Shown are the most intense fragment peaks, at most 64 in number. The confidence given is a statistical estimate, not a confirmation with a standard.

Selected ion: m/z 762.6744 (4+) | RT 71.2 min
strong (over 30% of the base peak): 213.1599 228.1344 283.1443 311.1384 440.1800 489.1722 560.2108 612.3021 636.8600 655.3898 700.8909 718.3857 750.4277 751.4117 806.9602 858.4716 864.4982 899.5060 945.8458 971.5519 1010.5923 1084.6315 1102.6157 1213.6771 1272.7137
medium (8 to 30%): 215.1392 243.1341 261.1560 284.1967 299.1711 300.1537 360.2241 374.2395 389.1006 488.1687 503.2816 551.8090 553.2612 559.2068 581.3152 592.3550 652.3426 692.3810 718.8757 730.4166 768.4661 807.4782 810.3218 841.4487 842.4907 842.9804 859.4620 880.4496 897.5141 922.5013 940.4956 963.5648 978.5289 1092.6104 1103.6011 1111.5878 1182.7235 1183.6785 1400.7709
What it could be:
* LVAAATHSLVESANALVQGLGSEDKLIAAAK (probable)
Elemental formula: C133H227N37O44; Error: +0.7 ppm; Share of listed intensity explained: 40%; Neutral mass: 3046.668 Da; Order not fixed by the main ion series: L1-V2, A4-S8, S12-A13, G19-L20, G21-I27, A28-K31
Fragment ions:
m/z 213.1599: b(2)
m/z 228.1344: int(GLG)
m/z 284.1967: b(3)
m/z 299.1711: int(NAL)
m/z 360.2241: y(4)
m/z 551.8090: y(11)^2+
m/z 581.3152: b(12)-H2O^2+
m/z 636.8600: y(13)^2+
m/z 692.3810: y(14)-NH3^2+
m/z 700.8909: y(14)^2+
m/z 718.3857: b(15)^2+
m/z 750.4277: y(15)^2+
m/z 751.4117: b(8)
m/z 806.9602: y(16)^2+
m/z 842.4907: y(17)^2+
m/z 864.4982: b(9)
m/z 899.5060: y(18)^2+
m/z 945.8458: y(29)^3+
m/z 963.5648: b(10)
m/z 978.5289: y(20)^2+
m/z 1092.6104: b(11)
m/z 1102.6157: y(11)
m/z 1272.7137: y(13)
m/z 1400.7709: y(14)

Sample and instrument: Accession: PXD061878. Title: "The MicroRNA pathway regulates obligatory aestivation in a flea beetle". The sample was prepared from Psylliodes chrysocephalus. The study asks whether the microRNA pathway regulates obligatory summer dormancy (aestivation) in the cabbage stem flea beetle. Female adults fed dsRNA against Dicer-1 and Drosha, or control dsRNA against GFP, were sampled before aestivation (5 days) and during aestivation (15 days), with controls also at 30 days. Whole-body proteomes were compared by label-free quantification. Experimental condition: material: whole body, adult females (pool of 4). Protein cleavage by trypsin. Fragment spectra were generated by HCD and measured on Q Exactive.